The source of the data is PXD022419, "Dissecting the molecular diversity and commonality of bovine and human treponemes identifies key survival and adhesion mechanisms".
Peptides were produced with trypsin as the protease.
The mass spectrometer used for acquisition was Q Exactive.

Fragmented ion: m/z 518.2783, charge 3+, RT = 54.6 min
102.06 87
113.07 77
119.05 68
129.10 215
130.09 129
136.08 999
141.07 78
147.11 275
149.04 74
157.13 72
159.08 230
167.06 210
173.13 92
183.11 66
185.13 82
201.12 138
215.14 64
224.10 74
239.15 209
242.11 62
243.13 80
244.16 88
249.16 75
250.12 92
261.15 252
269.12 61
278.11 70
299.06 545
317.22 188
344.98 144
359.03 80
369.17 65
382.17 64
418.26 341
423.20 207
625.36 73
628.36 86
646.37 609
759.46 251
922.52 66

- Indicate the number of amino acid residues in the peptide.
  Peptide length = 15 residues.

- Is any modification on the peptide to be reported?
  No, there is none to report.

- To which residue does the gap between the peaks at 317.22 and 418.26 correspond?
  Gap: 101.04 | Match: threonine (T) | Residue mass: 101.05

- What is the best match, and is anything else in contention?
  ASASTVNYIEVTGLK
Confidence in the match: very high, 99%

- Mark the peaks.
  {"102.06": "imm E", "129.10": "y1-H2O", "130.09": "y1-NH3", "136.08": "imm Y", "141.07": "b2-H2O", "147.11": "y1", "159.08": "b2", "201.12": "y4-NH3++", "215.14": "internal IE-CO", "243.13": "internal IE", "250.12": "internal NY-CO", "278.11": "internal NY", "317.22": "y3", "418.26": "y4", "628.36": "y6-H2O", "646.37": "y6", "759.46": "y7", "922.52": "y8"}

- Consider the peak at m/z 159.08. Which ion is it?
  m/z 159.08 corresponds to b2, i.e. the first 2 residues (AS), charge 1+.